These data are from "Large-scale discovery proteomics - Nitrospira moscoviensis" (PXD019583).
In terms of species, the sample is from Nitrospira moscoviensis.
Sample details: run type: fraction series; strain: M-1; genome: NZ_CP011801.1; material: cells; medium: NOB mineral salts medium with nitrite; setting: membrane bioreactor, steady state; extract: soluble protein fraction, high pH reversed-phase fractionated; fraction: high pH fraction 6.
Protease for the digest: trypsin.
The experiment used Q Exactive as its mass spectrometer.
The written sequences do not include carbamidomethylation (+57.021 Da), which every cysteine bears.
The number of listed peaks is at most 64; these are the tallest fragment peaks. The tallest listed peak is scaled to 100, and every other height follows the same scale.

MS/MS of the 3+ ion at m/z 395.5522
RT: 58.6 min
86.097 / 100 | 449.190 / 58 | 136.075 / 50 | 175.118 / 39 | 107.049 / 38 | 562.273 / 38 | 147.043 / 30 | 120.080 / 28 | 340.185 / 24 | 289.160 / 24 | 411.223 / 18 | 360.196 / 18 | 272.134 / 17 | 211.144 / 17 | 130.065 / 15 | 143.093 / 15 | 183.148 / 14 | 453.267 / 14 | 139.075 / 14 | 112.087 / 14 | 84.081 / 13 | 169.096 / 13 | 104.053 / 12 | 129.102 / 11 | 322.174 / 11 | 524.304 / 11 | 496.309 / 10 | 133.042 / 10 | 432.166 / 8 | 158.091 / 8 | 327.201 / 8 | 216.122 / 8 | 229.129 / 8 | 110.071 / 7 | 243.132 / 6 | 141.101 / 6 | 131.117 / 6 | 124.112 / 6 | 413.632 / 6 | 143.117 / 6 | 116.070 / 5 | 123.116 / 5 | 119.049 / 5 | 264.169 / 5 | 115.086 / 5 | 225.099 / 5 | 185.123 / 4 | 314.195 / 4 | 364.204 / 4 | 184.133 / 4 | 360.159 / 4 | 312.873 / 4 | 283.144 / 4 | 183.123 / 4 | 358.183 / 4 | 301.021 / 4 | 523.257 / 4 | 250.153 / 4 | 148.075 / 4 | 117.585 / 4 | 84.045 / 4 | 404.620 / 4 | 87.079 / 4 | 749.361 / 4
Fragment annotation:
- y1, 175.118
- y2, 289.160
- y3, 449.190
- y3^2+, 225.099
- y4, 562.273
- b2, 169.096
- b4, 411.223
- b5, 524.304
- y1-17, 158.091
- y2-17, 272.134
- y3-17, 432.166
- b3-18, 264.169
- a2, 141.101
- a5, 496.309
- internal PL-28, 183.148
- internal PL, 211.144
- internal LE, 243.132
- internal PLE-18, 322.174
- internal PLE, 340.185
- internal PLEL, 453.267
- immonium E-18, 84.045
- immonium L/I, 86.097
- immonium R-17, 112.087
- immonium C(cam), 133.042
Best candidate: APLELVLCNR (prob. 99%)
PTMs: only the fixed ones
Elemental formula: C51H89N15O15S
Calculated mass: 1183.6383 Da
Mass error: -3.0 ppm
Explained intensity: 55%
Bonds covered: 7 of 9
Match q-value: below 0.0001
Protein: C-methyltransferase (NITMOv2_3502, A0A0K2GGB2)
Residues: 46-55
Neutral mass: 1183.635 Da